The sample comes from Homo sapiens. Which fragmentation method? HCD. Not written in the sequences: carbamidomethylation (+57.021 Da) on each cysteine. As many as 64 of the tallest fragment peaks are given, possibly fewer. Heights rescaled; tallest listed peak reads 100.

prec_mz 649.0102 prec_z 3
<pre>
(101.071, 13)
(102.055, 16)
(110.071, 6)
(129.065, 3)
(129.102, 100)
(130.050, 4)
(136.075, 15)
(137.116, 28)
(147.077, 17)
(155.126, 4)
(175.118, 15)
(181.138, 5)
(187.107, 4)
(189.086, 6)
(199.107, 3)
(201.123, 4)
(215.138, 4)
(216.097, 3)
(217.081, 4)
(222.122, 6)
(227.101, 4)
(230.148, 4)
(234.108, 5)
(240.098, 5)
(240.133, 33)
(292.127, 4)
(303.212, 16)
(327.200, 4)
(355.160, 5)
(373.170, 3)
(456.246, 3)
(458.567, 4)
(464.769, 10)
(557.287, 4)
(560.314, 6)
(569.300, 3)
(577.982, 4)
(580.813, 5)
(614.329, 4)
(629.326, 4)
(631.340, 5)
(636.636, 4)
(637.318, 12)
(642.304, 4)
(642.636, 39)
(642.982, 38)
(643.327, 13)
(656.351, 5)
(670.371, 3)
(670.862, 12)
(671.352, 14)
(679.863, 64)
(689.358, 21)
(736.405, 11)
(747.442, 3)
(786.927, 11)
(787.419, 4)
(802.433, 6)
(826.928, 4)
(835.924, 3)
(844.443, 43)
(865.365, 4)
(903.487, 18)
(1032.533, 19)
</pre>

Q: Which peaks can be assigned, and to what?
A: 101.07 = immonium Q, 102.06 = a1, 175.12 = y1, 189.09 = N[Deamidated]T-28 internal, 199.11 = PT internal, 215.14 = TL internal, 217.08 = N[Deamidated]T internal, 230.15 = a2, 240.13 = b2-18, 303.21 = y2, 327.20 = PTK internal, 355.16 = b3-18, 373.17 = b3, 456.25 = PTKE internal, 557.29 = PTKET internal, 560.31 = y4, 580.81 = y9^2, 631.34 = y10^2, 643.33 = prec-17^3, 670.37 = PTKETI internal, 670.86 = y11-18^2, 671.35 = y5-18, 679.86 = y11^2, 689.36 = y5, 736.41 = y12^2, 786.93 = y13^2, 802.43 = y6, 835.92 = y14-17^2, 844.44 = y14^2, 903.49 = y7, 1032.53 = y8

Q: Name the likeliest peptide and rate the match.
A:
#1 EKN[Deamidated]TLPTKETIEQEKR (prob. 0.99)

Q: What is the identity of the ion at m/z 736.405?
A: m/z 736.405 is due to y12^2, that is, the last 12 residues (LPTKETIEQEKR), charge 2+.

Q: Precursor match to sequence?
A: Calc. m/z 649.0127, error -3.9 ppm.

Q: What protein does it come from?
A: Thymosin beta-10 (TMSB10, P63313), residues 25 to 40.